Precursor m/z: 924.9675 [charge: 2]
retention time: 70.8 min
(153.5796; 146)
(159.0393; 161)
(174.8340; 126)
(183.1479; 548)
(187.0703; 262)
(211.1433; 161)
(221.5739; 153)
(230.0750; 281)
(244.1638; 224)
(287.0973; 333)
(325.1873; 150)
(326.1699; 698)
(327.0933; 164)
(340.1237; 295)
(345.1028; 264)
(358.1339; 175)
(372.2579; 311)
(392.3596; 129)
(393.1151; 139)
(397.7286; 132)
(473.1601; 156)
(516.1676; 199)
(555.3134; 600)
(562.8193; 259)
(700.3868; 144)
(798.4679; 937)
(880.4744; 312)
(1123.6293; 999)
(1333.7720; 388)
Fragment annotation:
- y2, 244.16
- y3, 372.26
- y7, 798.47
- y10, 1123.63
- y12, 1333.77
- b1, 159.04
- b2, 230.08
- b3, 345.10
- b5, 516.17
- b3-18, 327.09
- internal PL-28, 183.15
- internal AD, 187.07
- internal PL, 211.14
- internal DGN, 287.10
- internal NPL, 325.19
- internal PID, 326.17
- internal ADGN, 358.13
- internal PLTDK, 555.31
Hits:
  [Carbamyl]-DADGNPLPIDPLTDKPK, 80%

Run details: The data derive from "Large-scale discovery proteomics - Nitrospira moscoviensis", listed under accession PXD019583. The sample derives from Nitrospira moscoviensis. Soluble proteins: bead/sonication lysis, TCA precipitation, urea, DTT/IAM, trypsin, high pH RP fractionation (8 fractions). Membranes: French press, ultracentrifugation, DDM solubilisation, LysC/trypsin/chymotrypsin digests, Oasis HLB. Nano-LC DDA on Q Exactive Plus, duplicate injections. Sample details: run type: fraction series; strain: M-1; genome: NZ_CP011801.1; material: cells; medium: NOB mineral salts medium with nitrite; setting: membrane bioreactor, steady state; extract: soluble protein fraction, high pH reversed-phase fractionated; fraction: high pH fraction 2. Protease: trypsin.